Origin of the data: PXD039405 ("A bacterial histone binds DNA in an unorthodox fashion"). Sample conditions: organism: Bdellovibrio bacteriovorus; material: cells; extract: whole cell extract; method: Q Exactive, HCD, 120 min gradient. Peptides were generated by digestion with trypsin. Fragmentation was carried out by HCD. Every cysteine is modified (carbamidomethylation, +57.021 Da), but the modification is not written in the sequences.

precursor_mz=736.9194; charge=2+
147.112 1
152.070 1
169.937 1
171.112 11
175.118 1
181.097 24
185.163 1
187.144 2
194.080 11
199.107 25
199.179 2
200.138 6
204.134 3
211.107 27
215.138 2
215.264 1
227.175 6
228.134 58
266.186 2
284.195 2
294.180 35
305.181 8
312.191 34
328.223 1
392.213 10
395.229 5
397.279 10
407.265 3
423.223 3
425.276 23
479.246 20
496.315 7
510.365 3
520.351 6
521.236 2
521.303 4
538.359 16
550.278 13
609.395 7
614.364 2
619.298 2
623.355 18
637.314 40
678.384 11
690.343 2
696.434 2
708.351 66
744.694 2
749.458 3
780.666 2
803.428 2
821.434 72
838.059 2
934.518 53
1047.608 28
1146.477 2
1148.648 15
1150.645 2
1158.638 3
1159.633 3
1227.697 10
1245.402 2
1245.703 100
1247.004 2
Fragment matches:
- 147.11: y1
- 204.13: y2
- 305.18: y3
- 392.21: y4
- 479.25: y5
- 550.28: y6
- 637.31: y7
- 708.35: y8
- 821.43: y9
- 934.52: y10
- 1047.61: y11
- 1148.65: y12
- 1245.70: y13
- 623.36: y13++
- 228.13: b2
- 619.30: y7-H2O
- 690.34: y8-H2O
- 803.43: y9-H2O
- 1227.70: y13-H2O
- 678.38: y14-H2O++
- 211.11: b2-NH3
- 521.30: b5-H2O
- 1150.65: b12-H2O
- 200.14: a2
- 171.11: internal-PT-CO
- 181.10: internal-PT-H2O
- 187.14: internal-TI-CO
- 199.11: internal-PT
- 199.18: internal-II-CO
- 215.14: internal-TI
- 227.18: internal-II
- 294.18: internal-PTI-H2O
- 312.19: internal-PTI
- 328.22: internal-TII
- 425.28: internal-PTII
- 538.36: internal-PTIIL
- 609.40: internal-PTIILA
Potential peptides:
#1 VQPTIILASASSTGK 99%
Modified residues: none
Formula: C64H113N17O22
Monoisotopic mass: 1471.8246 Da
Mass error: -0.2 ppm
Bond coverage: 13 of 14
Taxon: Bdellovibrio bacteriovorus
Residues whose order the peaks leave open: V1-Q2